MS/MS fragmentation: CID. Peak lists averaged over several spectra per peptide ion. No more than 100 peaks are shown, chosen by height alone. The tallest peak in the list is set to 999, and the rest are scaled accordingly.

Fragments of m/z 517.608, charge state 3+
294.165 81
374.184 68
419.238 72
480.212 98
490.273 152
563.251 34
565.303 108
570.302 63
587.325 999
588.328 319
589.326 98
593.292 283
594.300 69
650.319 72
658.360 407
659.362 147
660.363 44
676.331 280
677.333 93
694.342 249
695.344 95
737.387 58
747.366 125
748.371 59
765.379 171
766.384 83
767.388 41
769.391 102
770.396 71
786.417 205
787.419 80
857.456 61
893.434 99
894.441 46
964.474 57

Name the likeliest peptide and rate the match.
GHLDGLTAQAPALMR, 98%

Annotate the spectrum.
{"587.325": "y5", "658.360": "y6", "588.328": "y5 iso1", "593.292": "b6", "676.331": "b7-H2O", "694.342": "b7", "786.417": "y7", "765.379": "b8", "490.273": "y4", "659.362": "y6 iso1", "747.366": "b8-H2O", "565.303": "a6", "769.391": "y7-NH3", "893.434": "b9", "589.326": "y5 iso2", "480.212": "b5", "695.344": "b7 iso1", "677.333": "b7-H2O iso1", "766.384": "b8 iso1", "294.165": "y5 2+", "787.419": "y7 iso1", "419.238": "y3", "770.396": "y7-NH3 iso1", "594.300": "b6 iso1", "374.184": "b8-H2O 2+", "570.302": "y5-NH3", "857.456": "y8", "748.371": "b8-H2O iso1", "737.387": "a8", "964.474": "b10", "894.441": "b9 iso1", "660.363": "y6 iso2", "767.388": "b8 iso2"}

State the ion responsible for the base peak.
That's y5 at m/z 587.325, in other words the last 5 residues (PALMR), charge 1+.

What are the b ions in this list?
b5, b6, b7, b8, b9 and b10.